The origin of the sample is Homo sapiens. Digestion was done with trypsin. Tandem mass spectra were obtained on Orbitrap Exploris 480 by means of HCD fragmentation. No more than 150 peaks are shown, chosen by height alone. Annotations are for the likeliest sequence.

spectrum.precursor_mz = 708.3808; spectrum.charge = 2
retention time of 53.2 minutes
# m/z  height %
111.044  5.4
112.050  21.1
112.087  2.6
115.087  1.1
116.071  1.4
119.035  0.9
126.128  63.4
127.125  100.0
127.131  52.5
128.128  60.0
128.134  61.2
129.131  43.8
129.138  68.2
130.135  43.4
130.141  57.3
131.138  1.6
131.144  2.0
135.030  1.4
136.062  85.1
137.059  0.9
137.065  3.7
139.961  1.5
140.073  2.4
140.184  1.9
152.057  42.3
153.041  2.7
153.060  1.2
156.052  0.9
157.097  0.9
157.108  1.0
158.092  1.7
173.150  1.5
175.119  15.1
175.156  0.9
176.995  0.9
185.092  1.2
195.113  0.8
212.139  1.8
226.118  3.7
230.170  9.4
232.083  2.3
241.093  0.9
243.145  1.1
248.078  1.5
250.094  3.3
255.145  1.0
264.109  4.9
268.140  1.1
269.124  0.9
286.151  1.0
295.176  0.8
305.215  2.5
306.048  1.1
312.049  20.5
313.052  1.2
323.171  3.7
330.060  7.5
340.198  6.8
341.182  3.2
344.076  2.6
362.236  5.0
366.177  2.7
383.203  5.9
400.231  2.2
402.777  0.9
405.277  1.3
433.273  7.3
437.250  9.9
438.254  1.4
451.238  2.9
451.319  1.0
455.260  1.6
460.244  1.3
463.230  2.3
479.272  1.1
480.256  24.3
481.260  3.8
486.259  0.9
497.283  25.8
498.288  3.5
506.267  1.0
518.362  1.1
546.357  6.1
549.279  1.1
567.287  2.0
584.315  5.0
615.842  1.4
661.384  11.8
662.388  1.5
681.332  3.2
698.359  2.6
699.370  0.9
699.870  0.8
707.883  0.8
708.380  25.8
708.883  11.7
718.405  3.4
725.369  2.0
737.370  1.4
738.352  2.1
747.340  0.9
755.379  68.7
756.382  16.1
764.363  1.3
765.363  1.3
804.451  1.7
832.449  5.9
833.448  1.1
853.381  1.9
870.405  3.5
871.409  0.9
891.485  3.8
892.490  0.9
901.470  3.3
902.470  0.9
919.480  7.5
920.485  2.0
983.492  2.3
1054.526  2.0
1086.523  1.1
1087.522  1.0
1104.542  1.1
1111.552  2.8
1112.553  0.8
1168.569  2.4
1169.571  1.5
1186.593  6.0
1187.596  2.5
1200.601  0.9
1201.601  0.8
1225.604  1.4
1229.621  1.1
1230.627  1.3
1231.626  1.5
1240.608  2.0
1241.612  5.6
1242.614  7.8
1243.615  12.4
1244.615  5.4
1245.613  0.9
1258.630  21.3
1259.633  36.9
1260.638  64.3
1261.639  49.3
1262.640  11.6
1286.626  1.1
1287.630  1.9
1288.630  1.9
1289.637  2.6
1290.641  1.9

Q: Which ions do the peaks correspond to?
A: y1 175.119, y3 400.231, y4 497.283, y5 584.315, y6 698.359, y7 755.379, y8 870.405, y9 983.492, y10 1054.526, b1 362.236, b2 433.273, b3 546.357, b4 661.384, b5 718.405, b6 832.449, b7 919.480, y1-18 157.108, y1-17 158.092, y2-17 286.151, y3-17 383.203, y4-18 479.272, y4-17 480.256, y5-17 567.287, y6-17 681.332, y7-18 737.370, y7-17 738.352, y8-17 853.381, b7-18 901.470, a2 405.277, a3 518.362, a6 804.451, a7 891.485, precursor^2 708.380, internal PPQ 323.171, R-17 immonium 112.087, tag ion 305.215, reporter 126.128, reporter 127.125, reporter 127.131, reporter 128.128, reporter 128.134, reporter 129.131, reporter 129.138, reporter 130.135, reporter 130.141, reporter 131.138, reporter 131.144, y4-17 M+1 481.260, y4 M+1 498.288, b4 M+1 662.388, precursor^2 M+1 708.883, y7 M+1 756.382, b6 M+1 833.448, y8 M+1 871.409, a7 M+1 892.490, b7-18 M+1 902.470, b7 M+1 920.485

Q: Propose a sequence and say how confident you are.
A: [+304.2071]-GALDGNSPPQR - 99%